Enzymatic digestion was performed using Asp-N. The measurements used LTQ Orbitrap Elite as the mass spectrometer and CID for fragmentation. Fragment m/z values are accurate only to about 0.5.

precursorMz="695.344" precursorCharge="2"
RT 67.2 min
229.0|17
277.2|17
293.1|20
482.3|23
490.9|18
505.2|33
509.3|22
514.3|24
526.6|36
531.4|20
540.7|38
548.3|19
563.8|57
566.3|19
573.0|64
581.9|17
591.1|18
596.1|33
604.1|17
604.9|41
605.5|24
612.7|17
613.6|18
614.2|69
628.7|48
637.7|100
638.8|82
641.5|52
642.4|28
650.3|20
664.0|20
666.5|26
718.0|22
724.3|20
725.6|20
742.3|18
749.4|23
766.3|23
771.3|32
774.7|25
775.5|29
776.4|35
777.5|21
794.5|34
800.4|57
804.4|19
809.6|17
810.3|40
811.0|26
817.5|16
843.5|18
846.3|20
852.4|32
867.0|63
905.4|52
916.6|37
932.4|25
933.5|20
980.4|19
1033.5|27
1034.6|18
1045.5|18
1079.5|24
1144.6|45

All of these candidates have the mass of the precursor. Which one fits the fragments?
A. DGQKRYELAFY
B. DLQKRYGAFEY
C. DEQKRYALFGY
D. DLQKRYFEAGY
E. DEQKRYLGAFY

Answer B: DLQKRYGAFEY.

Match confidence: almost certain
Annotation:
| m/z | ion |
|---|---|
| 641.5 | b5+ |
| 905.4 | y7+ |
| 604.9 | b10++ |
| 642.4 | b5+ isotope |
| 1033.5 | y8+ |
| 932.4 | b8+ |
| 1079.5 | b9+ |
| 749.4 | y6+ |
| 293.1 | y2-H2O+ |
| 804.4 | b6+ |
| 1034.6 | y8+ isotope |
| 843.5 | b7-H2O+ |
| 229.0 | b2+ |